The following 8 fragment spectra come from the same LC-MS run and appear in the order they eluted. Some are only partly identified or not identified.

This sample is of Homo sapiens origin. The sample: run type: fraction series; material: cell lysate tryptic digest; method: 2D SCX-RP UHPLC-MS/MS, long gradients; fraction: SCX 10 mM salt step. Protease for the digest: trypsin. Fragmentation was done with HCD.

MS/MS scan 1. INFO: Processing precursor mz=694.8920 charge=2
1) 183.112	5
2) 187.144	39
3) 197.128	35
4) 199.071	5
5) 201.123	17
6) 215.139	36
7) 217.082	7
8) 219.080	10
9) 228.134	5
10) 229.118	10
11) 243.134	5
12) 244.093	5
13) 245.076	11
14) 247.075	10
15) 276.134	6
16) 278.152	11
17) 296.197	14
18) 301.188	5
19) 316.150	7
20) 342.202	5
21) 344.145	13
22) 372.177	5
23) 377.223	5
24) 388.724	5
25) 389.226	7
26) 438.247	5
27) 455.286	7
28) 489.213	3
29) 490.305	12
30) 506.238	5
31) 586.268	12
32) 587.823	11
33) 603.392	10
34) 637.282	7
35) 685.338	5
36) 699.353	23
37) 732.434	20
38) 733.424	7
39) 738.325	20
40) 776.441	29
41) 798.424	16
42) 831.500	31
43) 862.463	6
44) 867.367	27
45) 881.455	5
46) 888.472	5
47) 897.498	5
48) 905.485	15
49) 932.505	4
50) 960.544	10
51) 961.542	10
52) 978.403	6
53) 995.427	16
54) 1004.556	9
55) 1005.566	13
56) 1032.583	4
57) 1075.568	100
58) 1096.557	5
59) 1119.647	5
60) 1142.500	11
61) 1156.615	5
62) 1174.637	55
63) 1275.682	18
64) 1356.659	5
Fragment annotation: y2 at 278.152; y3 at 377.223; y4 at 490.305; y5 at 603.392; y6 at 732.434; y7 at 831.500; y8 at 960.544; y9 at 1075.568; y10 at 1174.637; y10^2+ at 587.823; y11 at 1275.682; b2 at 215.139; y10-H2O at 1156.615; b2-H2O at 197.128; b3-H2O at 296.197; b8-H2O at 881.455; a2 at 187.144; internal TV-H2O at 183.112; internal TV at 201.123; internal N(deam)E-CO at 217.082; internal EV at 229.118; internal EL at 243.134; internal N(deam)E at 245.076; internal TVN(deam) at 316.150; internal VEL at 342.202; internal VN(deam)E at 344.145; internal VELL at 455.286; y8 13C at 961.542
Peptide call: ITVN(deam)EVELLVMK
Confidence: high, 99%
Could also be: n/a

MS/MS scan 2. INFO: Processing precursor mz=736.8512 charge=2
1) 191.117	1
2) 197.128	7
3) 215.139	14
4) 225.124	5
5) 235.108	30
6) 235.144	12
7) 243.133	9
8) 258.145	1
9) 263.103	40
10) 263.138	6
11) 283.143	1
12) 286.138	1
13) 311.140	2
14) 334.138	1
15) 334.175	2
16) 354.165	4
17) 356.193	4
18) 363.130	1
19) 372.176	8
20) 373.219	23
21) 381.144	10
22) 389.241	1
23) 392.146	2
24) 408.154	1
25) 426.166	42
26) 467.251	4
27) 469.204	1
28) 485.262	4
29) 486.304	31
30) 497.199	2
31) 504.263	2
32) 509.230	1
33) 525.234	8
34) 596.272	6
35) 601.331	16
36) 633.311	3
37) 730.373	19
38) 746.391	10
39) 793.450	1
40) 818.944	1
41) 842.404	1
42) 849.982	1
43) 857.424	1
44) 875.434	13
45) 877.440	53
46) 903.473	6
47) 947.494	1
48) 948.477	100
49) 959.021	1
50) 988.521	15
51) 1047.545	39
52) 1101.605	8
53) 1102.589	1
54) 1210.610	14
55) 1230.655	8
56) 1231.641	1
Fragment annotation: y3 at 373.219; y4 at 486.304; y5 at 601.331; y6 at 730.373; y7 at 877.440; y8 at 948.477; y9 at 1047.545; y10 at 1210.610; b2 at 263.103; b3 at 426.166; b4 at 525.234; b5 at 596.272; y3-NH3 at 356.193; b3-H2O at 408.154; a2 at 235.108; internal YV-CO at 235.144; internal YV at 263.138; internal FY-CO at 283.143; internal FY at 311.140; internal YVA at 334.175; internal FQ(deam)D at 392.146
Peptide call: DFYVAFQ(deam)DLPTR
Confidence: high, 99%
Could also be: n/a

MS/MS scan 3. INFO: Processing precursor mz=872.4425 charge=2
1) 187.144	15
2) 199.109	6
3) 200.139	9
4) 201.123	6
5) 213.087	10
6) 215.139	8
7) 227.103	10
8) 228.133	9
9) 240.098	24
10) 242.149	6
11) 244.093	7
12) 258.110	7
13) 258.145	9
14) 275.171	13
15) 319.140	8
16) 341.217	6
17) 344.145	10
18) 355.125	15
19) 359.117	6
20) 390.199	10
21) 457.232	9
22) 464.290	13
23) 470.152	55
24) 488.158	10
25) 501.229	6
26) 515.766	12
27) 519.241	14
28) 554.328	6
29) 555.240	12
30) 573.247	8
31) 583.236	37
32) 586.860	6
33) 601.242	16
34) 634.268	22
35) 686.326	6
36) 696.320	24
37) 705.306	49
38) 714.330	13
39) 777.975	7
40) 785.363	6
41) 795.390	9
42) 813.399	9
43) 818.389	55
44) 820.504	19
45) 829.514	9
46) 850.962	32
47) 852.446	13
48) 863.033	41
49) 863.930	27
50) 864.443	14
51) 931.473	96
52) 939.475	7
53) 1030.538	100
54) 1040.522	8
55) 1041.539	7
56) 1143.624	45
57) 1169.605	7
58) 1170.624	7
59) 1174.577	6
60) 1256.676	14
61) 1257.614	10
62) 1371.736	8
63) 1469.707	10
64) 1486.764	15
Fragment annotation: y2 at 275.171; y3 at 390.199; y4 at 519.241; y5 at 634.268; y6 at 705.306; y7 at 818.389; y8 at 931.473; y9 at 1030.538; y10 at 1143.624; y12 at 1371.736; y13 at 1486.764; b2 at 258.110; b4 at 488.158; b5 at 601.242; b6 at 714.330; b7 at 813.399; b13 at 1469.707; y2-NH3 at 258.145; y4-H2O at 501.229; y8-H2O^2+ at 457.232; b2-H2O at 240.098; b3-H2O at 355.125; b4-H2O at 470.152; b5-H2O at 583.236; b6-H2O at 696.320; b7-H2O at 795.390; precursor-NH3^2+ at 863.930; internal QD at 244.093; internal DDL at 344.145; internal QDD at 359.117
Peptide call: EQDDLLVLLADQ(deam)DQK
Confidence: high, 99%
Could also be: n/a

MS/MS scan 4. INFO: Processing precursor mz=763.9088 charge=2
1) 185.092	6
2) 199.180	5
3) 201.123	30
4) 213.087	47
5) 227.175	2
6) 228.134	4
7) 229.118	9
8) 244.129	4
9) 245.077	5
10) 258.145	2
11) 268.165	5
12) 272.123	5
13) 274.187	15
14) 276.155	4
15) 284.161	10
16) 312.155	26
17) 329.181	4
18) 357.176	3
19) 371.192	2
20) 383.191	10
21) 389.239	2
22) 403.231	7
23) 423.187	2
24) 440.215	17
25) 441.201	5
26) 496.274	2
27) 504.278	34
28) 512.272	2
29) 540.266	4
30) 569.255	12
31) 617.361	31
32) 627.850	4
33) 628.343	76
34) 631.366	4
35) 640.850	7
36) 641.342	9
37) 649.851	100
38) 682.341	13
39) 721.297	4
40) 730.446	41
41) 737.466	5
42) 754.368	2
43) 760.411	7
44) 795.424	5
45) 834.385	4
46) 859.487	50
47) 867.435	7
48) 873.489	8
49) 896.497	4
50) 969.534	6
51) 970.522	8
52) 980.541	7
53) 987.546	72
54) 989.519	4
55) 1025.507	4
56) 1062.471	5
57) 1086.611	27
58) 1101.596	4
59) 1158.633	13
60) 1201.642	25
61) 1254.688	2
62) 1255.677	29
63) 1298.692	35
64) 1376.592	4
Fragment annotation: y2 at 274.187; y3 at 403.231; y4 at 504.278; y5 at 617.361; y6 at 730.446; y7 at 859.487; y8 at 987.546; y9 at 1086.611; y10 at 1201.642; y11 at 1298.692; y11^2+ at 649.851; b2 at 229.118; b4 at 441.201; b5 at 540.266; y8-H2O at 969.534; y8-NH3 at 970.522; y11-H2O^2+ at 640.850; y11-NH3^2+ at 641.342; b4-H2O at 423.187; a2 at 201.123; a5 at 512.272; internal PD-CO at 185.092; internal LI-CO at 199.180; internal PD at 213.087; internal LI at 227.175; internal VQ at 228.134; internal PDV at 312.155; internal VQE at 357.176; internal QEL at 371.192; internal PDVQ at 440.215; internal PDVQE at 569.255; internal PDVQEL at 682.341
Peptide call: DLPDVQELITQ(deam)VR
Confidence: high, 99%
Could also be: n/a

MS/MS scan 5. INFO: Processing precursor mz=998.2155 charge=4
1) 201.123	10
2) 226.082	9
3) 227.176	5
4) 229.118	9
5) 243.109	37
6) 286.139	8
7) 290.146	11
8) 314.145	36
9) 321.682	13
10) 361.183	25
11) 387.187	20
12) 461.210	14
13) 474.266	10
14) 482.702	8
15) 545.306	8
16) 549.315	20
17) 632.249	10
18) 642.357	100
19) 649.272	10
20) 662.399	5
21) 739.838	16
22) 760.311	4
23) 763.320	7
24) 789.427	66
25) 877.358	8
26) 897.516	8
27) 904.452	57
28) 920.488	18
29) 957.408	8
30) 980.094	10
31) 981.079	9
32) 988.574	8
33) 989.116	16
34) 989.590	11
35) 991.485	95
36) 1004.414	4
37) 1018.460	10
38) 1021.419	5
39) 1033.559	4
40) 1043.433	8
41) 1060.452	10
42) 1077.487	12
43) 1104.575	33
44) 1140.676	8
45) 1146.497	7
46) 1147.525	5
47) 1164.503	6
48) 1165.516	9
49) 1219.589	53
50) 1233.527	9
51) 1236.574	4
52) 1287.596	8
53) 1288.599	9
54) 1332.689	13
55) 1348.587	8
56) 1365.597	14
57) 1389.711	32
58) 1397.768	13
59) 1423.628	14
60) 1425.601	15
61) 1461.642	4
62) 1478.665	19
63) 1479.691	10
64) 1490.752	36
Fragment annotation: y2 at 290.146; y3 at 361.183; y4 at 474.266; y5 at 545.306; y6 at 642.357; y6^2+ at 321.682; y7 at 789.427; y8 at 904.452; y9 at 991.485; y10 at 1104.575; y11 at 1219.589; y12 at 1332.689; y13 at 1389.711; y14 at 1490.752; b2 at 243.109; b3 at 314.145; b4 at 461.210; b6 at 649.272; b7 at 763.320; b8 at 877.358; b10 at 1077.487; b11 at 1164.503; b13 at 1365.597; b14 at 1478.665; b2-NH3 at 226.082; b6-NH3 at 632.249; b10-NH3 at 1060.452; b11-H2O at 1146.497; b12-H2O at 1233.527; b14-NH3 at 1461.642; internal SL at 201.123; internal LD at 229.118; internal GLD at 286.139; internal TGLD at 387.187; b11 13C at 1165.516
Peptide call: NQAFGMNNSLSSNIFNGTDGSENVTGLDLSDFPALADR at M+1
Confidence: low, 60%
Could also be: NQAFGMNNSLSSNIFN(deam)GTDGSENVTGLDLSDFPALADR - very low, 30%; other - very low, 10%

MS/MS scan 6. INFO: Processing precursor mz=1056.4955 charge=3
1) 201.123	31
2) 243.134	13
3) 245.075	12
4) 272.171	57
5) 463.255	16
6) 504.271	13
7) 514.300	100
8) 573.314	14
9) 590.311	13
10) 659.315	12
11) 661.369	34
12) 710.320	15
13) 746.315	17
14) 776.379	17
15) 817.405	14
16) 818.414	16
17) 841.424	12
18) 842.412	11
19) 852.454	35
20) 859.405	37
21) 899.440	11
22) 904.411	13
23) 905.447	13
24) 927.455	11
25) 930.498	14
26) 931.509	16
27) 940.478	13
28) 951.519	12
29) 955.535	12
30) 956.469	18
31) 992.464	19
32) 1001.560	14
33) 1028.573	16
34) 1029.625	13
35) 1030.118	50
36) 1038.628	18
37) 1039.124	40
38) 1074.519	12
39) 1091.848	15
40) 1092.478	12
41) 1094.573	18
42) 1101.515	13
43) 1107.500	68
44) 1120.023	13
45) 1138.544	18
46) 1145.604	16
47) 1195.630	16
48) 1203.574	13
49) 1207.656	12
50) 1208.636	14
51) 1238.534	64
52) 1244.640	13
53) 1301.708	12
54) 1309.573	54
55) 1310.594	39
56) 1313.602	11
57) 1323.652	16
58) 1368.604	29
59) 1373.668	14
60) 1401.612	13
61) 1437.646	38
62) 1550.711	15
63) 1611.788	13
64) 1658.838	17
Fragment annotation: y5 at 514.300; y6 at 661.369; y7 at 776.379; y8 at 905.447; y9 at 992.464; y10 at 1107.500; y11 at 1238.534; y12 at 1309.573; y13 at 1437.646; y14 at 1550.711; b7 at 746.315; b8 at 859.405; b10 at 1101.515; y2-NH3 at 201.123; y13-H2O^2+ at 710.320
Peptide call: ALESSEELLETANQTLQAMDSEDFPQAAK at M+1
Confidence: medium, 65%
Could also be: ALESSEELLETAN(deam)QTLQAMDSEDFPQAAK - very low, 15%; ALESSEELLETANQ(deam)TLQAMDSEDFPQAAK - very low, 10%

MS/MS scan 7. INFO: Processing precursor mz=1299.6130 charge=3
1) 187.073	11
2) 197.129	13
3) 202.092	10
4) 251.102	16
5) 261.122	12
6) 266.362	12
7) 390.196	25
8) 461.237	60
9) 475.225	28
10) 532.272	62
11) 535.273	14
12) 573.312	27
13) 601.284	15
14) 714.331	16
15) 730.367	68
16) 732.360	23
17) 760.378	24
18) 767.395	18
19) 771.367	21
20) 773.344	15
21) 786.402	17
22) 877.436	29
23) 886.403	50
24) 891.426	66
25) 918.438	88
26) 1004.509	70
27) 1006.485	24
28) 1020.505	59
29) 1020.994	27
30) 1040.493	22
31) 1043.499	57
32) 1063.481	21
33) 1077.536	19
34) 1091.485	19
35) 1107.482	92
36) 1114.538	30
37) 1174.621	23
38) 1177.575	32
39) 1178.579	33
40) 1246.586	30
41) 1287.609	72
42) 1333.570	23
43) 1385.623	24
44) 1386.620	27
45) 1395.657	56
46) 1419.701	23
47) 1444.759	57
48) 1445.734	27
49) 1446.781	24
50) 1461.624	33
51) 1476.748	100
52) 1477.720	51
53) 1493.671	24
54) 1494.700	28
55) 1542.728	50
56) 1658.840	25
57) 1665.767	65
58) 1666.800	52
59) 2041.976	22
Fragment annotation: y3 at 390.196; y4 at 461.237; y5 at 532.272; y7 at 760.378; y8 at 891.426; y9 at 1004.509; y11 at 1174.621; y14 at 1419.701; y15 at 1476.748; y28^2+ at 1395.657; y30^2+ at 1542.728; b9 at 1107.482; b11 at 1333.570; b13 at 1461.624; y15-NH3^2+ at 730.367; b29-H2O^2+ at 1494.700
Peptide call: (ac)-MKPAVDEM(ox)FPEGAGPYVDLDEAGGSTGLLMDLAANEK
Confidence: medium, 75%
Could also be: (ac)-M(ox)KPAVDEMFPEGAGPYVDLDEAGGSTGLLMDLAANEK - very low, 10%

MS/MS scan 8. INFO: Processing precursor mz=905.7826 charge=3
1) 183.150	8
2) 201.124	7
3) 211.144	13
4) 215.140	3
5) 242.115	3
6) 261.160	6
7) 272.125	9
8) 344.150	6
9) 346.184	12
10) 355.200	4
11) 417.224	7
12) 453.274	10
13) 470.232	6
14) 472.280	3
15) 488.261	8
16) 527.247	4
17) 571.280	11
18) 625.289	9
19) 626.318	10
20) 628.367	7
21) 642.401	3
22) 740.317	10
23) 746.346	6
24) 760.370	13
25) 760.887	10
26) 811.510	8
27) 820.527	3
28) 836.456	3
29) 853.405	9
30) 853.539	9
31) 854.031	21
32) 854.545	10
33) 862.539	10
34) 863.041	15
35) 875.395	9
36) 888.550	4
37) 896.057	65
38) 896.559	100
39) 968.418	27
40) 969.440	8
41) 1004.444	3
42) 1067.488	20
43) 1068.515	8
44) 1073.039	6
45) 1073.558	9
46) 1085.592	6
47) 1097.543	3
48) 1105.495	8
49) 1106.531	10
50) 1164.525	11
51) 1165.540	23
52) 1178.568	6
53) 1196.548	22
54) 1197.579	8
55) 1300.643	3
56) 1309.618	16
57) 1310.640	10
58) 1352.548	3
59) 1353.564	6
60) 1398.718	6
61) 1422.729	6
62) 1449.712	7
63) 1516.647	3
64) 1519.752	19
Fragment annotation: y5 at 625.289; y6 at 740.317; y7 at 853.405; y8 at 968.418; y9 at 1067.488; y10 at 1196.548; y11 at 1309.618; y12 at 1422.729; y13 at 1519.752; y13^2+ at 760.370; y20^2+ at 1073.039; b3 at 272.125; b6 at 571.280; b13-H2O at 1178.568; internal PGS at 242.115; internal DLD at 344.150; internal PGSI at 355.200; internal PLLE at 453.274; internal PGSIN(deam)G at 527.247
Peptide call: GVDLDAPGSIN(deam)GVPLLEVDLDSFEDK
Confidence: fairly high, 90%
Could also be: n/a